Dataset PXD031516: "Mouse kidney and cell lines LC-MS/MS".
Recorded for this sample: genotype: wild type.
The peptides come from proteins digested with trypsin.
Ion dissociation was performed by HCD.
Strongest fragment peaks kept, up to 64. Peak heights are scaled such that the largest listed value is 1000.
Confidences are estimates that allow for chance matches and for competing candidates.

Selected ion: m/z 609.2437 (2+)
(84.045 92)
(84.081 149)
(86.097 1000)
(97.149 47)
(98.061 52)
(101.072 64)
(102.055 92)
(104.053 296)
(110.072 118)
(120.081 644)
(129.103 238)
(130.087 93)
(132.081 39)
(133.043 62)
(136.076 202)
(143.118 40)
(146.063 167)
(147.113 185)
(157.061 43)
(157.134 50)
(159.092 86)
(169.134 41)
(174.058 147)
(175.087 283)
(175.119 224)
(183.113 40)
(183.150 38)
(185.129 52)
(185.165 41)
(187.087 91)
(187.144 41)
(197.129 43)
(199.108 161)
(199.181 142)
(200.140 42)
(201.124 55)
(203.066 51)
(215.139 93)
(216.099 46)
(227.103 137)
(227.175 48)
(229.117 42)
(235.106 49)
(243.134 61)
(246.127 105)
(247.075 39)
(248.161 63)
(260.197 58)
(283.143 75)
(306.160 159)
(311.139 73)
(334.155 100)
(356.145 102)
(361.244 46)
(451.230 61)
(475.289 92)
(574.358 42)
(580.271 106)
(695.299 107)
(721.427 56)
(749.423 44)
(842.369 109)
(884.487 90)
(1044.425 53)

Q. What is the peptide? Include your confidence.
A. (ac)-MSDFDEFER (almost certain)

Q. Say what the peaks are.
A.
* 120.081 = F immonium
* 104.053 = M immonium
* 175.119 = y1
* 146.063 = a1
* 174.058 = b1
* 842.369 = y6
* 695.299 = y5
* 580.271 = y4
* 84.045 = E-H2O immonium
* 102.055 = E immonium
* 451.230 = y3
* 1044.425 = y8

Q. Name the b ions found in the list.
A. b1.

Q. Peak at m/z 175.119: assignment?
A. At m/z 175.119 the ion is y1, which denotes the last residue (R), charge 1+.

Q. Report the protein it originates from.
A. Splicing factor U2AF 65 kDa subunit (U2af2, P26369), residues 1 to 9.